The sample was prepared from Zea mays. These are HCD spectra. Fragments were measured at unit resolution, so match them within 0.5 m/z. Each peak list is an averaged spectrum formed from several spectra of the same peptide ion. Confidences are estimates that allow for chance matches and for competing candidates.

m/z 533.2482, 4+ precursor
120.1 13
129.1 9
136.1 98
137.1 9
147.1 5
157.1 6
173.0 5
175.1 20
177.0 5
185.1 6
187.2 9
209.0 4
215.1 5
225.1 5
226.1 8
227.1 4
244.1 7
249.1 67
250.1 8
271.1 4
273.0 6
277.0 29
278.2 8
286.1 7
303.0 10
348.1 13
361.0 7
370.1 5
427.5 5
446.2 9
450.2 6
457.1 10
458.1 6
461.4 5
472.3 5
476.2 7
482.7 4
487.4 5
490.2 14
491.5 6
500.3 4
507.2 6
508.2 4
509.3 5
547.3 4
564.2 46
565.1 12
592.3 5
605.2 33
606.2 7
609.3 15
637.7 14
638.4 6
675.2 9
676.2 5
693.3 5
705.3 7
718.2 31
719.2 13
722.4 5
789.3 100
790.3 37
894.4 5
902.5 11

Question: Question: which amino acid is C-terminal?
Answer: R, that is, arginine.

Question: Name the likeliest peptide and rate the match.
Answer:
1. DKNVYEIHQM[Oxidation]YEGGFQR (99%)

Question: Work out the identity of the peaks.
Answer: 120.1 is Imm-F; 136.1 is Imm-Y; 157.1 is y1-H2O; 175.1 is y1; 244.1 is b2; 303.0 is y2; 450.2 is y3; 457.1 is b4; 490.2 is y4-NH3; 500.3 is b8++; 507.2 is y4; 564.2 is y5; 565.1 is y5 13C; 637.7 is b10++; 675.2 is y6-H2O; 693.3 is y6

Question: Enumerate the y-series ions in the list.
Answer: y1, y2, y3, y4, y5 and y6.

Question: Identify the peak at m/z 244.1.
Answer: For m/z 244.1, the assignment is b2: the first 2 residues (DK), charge 1+.

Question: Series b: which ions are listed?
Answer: b2, b4, b8 and b10.